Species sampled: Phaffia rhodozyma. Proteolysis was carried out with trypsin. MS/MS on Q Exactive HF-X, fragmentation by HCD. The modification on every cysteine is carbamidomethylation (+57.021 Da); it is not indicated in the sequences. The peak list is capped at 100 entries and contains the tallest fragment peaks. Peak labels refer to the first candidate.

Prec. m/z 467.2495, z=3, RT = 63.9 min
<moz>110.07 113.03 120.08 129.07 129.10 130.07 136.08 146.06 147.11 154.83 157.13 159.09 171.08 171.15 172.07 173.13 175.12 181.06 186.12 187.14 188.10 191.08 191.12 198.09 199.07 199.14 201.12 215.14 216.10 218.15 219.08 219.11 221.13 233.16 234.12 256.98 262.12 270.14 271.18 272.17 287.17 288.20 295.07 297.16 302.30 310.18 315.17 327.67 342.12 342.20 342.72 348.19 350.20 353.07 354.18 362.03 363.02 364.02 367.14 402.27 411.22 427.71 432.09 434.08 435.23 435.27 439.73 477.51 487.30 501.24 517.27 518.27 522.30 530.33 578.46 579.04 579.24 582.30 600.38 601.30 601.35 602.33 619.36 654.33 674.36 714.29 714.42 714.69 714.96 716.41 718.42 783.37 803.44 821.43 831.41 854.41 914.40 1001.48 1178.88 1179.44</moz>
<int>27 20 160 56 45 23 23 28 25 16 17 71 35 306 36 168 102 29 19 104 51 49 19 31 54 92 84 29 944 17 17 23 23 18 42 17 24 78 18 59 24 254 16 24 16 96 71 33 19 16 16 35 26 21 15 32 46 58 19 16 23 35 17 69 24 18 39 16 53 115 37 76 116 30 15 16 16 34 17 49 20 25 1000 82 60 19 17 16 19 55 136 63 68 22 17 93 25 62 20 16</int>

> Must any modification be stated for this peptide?
Nope.

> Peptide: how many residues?
12 amino acid residues.

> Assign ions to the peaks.
imm H = 110.07, imm F = 120.08, a2 = 171.15, y1 = 175.12, b2 = 199.14, y2-NH3 = 271.18, y2 = 288.20, y5(2+) = 327.67, internal SLF = 348.19, internal HND = 367.14, y7(2+) = 427.71, y8(2+) = 501.24, y4 = 517.27, y10(2+) = 601.30, y5 = 654.33, y6 = 783.37, y7 = 854.41, y8 = 1001.48

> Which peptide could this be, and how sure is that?
VVSLFAEHNDLR (99%)

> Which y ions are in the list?
y1, y2, y4, y5, y6, y7, y8 and y10.

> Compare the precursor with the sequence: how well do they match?
The theoretical value, m/z 467.2491, yields a relative error of +0.8 ppm.